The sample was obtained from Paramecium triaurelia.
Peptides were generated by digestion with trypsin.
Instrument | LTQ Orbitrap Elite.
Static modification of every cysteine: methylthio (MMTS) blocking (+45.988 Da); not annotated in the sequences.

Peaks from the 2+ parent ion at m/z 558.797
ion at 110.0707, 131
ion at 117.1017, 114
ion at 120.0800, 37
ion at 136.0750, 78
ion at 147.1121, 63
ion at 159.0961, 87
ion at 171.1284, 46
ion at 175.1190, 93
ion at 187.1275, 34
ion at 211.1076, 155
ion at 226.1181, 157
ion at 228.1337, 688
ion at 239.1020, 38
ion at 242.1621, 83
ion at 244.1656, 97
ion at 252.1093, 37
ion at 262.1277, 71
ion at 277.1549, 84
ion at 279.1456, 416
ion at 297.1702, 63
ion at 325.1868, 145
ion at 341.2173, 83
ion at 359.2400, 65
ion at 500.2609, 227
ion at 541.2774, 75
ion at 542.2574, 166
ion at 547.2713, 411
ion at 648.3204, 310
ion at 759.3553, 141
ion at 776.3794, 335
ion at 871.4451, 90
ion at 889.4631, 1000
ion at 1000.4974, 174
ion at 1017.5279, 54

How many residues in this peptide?
A total of 10 residues.

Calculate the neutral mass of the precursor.
The calculation (m/z − 1.00728) × 2 returns 1115.579 Da.

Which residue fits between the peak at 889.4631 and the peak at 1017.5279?
The match is glutamine (Q): gap 128.0648, residue mass 128.0586.

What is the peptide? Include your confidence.
1. VQIQTPSTDK: 99%

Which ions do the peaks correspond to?
147.1121 = y1, 547.2713 = y5, 648.3204 = y6, 776.3794 = y7, 889.4631 = y8, 1017.5279 = y9, 228.1337 = b2, 341.2173 = b3, 759.3553 = y7-NH3, 871.4451 = y8-H2O, 1000.4974 = y9-NH3, 500.2609 = y9-H2O++, 211.1076 = b2-NH3